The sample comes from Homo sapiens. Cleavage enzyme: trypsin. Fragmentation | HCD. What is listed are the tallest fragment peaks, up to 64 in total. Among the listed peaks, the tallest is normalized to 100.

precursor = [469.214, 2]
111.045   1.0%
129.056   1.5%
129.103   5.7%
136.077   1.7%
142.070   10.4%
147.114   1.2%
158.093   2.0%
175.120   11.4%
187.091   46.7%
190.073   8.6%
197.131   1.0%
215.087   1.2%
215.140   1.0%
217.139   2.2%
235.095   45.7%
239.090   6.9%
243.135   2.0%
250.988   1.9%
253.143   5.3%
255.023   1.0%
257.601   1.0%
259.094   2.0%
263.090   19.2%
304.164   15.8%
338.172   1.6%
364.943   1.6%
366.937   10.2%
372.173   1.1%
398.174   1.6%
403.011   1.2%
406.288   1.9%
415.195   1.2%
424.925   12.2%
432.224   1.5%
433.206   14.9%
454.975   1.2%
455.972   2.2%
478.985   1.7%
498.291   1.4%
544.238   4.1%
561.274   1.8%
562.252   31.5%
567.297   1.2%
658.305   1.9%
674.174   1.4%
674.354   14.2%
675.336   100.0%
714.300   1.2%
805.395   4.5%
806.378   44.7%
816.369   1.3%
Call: MMLEQ[Deamidated]ER
Assignment confidence: almost certain, 99%
PTMs: deamidation on Q5; Chemical formula: C37H64N10O14S2; Backbone bonds with an ion: 6 of 6; Protein: Kinesin-1 heavy chain (KIF5B, P33176); Species: Homo sapiens; Order taken from the database: none
Fragment ions:
158.093,y1-NH3
175.120,y1
215.140,int(LE-CO)
235.095,a2
243.135,int(LE)
259.094,int(EQ[Deamidated])
263.090,b2
304.164,y2
338.172,y5(2+)
415.195,y3-H2O
433.206,y3
544.238,y4-H2O
562.252,y4
658.305,y5-NH3
675.336,y5
806.378,y6